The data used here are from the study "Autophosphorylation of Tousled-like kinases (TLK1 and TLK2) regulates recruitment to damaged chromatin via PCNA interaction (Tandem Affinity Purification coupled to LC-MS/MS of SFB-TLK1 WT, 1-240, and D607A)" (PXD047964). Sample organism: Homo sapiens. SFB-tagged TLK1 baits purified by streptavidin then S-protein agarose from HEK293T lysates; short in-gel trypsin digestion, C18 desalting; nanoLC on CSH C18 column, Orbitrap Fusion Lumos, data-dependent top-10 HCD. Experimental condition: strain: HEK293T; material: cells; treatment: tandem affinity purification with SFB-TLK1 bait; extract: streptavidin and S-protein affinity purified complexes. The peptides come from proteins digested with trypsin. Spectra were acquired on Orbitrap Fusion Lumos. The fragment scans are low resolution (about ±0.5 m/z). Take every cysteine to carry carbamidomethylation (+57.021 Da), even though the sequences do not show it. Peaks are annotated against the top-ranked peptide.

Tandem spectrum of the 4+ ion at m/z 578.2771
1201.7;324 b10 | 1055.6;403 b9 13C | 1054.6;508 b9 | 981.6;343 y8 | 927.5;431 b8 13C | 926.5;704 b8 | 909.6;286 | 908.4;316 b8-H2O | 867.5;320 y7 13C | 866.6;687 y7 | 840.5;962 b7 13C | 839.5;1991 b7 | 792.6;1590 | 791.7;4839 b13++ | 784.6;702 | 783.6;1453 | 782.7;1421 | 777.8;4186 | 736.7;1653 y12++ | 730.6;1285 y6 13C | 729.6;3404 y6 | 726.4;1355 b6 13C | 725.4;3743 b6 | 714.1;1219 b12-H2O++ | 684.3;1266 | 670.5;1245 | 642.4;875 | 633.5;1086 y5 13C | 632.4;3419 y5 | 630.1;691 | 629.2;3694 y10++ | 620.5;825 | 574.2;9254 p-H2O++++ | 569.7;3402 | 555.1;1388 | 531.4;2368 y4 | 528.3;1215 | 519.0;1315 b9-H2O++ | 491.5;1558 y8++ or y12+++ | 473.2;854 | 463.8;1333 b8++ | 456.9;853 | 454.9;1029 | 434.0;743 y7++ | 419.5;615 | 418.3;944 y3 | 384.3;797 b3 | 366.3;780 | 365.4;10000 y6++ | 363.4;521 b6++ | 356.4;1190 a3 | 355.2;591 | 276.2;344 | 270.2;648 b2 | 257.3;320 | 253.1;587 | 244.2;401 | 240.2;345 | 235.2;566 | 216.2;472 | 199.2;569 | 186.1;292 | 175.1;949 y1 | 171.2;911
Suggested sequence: RINN[-17.0265]EDNSQFKDHPTLNER
Reliability: 0.55
Also possible: RIN[-17.0265]NEDNSQFKDHPTLNER (0.10); something else (0.35)
The fragments leave the site open.